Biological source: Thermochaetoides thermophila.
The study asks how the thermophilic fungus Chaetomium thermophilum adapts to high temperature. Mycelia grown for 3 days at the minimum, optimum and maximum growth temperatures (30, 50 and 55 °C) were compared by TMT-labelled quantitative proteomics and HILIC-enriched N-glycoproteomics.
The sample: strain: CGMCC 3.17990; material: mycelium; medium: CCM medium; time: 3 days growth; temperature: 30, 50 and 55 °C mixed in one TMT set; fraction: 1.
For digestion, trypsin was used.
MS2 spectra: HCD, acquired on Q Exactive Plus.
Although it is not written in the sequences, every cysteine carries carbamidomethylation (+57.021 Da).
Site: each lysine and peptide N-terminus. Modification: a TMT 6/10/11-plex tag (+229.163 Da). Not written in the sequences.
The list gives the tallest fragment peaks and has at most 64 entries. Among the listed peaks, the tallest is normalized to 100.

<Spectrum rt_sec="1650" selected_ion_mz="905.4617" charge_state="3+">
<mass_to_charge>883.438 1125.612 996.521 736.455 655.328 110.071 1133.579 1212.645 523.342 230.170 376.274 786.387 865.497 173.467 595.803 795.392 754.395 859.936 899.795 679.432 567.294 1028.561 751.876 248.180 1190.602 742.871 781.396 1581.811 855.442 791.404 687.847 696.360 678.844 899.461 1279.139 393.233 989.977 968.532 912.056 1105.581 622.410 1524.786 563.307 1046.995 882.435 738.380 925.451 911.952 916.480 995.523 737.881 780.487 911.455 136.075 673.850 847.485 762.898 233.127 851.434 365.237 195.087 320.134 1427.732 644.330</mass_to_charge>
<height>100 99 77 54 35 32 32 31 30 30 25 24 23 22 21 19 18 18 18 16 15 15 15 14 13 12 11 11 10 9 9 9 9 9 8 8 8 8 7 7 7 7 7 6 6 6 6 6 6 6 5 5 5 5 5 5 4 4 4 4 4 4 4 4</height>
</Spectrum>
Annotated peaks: 376.274 is y1, 523.342 is y2, 622.410 is y3, 679.432 is y4, 736.455 is y5, 865.497 is y6, 1028.561 is y7, 1125.612 is y8, 563.307 is y8++, 1212.645 is y9, 1427.732 is y11, 1524.786 is y12, 762.898 is y12++, 1581.811 is y13, 791.404 is y13++, 859.936 is y14++, 916.480 is y15++, 393.233 is b1, 655.328 is b3, 754.395 is b4, 883.438 is b5, 996.521 is b6, 1133.579 is b7, 567.294 is b7++, 1190.602 is b8, 595.803 is b8++, 644.330 is b9++, 687.847 is b10++, 751.876 is b11++, 795.392 is b12++, 925.451 is b14++, 989.977 is b15++, 1046.995 is b17++, 847.485 is y6-H2O, 678.844 is b10-H2O++, 742.871 is b11-H2O++, 786.387 is b12-H2O++, 365.237 is a1, 855.442 is a5, 968.532 is a6, 1105.581 is a7, 899.461 is parent-H2O+++, 899.795 is parent-NH3+++, 195.087 is internal HG, 110.071 is immonium H, 136.075 is immonium Y, 230.170 is tag ion
Top candidate: YFDVEIHGPSQSPYEGGVFK - 99%
Calculated monoisotopic mass: 2713.3794 Da
Bonds covered: 18 of 19
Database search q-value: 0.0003
Taxon: Chaetomium thermophilum
Observed mass: 2713.363 Da
Stretches of unproven order: F2-D3